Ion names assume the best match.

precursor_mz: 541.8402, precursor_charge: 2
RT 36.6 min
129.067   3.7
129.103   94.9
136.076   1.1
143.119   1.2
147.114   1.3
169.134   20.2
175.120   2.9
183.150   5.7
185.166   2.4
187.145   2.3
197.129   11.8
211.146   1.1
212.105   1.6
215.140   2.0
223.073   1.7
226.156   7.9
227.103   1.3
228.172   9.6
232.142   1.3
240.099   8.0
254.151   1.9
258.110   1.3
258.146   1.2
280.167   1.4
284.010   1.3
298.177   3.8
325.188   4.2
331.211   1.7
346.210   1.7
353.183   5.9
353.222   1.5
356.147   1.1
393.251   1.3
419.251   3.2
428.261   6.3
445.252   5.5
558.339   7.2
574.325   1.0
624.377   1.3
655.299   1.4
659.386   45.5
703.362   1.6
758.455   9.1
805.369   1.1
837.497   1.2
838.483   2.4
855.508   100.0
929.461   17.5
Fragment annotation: y8 855.51 | y6 659.39 | internal-PV-CO 169.13 | internal-PV 197.13 | b2 228.17 | y7 758.46 | internal-KP 226.16 | y5 558.34 | y8++ 428.26 | y4 445.25 | internal-PVT 298.18 | y8-H2O++ 419.25 | y1 175.12 | y8-NH3 838.48 | internal-TI-CO 187.15 | internal-TI 215.14 | y3 331.21 | internal-PVT-H2O 280.17 | internal-PVTINV 624.38 | y2 232.14 | y8-H2O 837.50 | b2-NH3 211.15
Call: VKPVTINVGR - very strong, 99%
PTMs: none | Elemental formula: C48H87N15O13 | Calculated monoisotopic mass: 1081.6608 Da | Intensity explained: 60% | Cleavages seen: 8 of 9 | Protein match: Probable ATP-dependent RNA helicase DDX41 (DDX41, Q9UJV9) | Protein positions: 391-400 | Species: Homo sapiens | Measured neutral mass: 1081.666 Da | Order not shown by the fragments: V1-K2

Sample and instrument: Organism(s): Homo sapiens. The peptide ions were fragmented by HCD.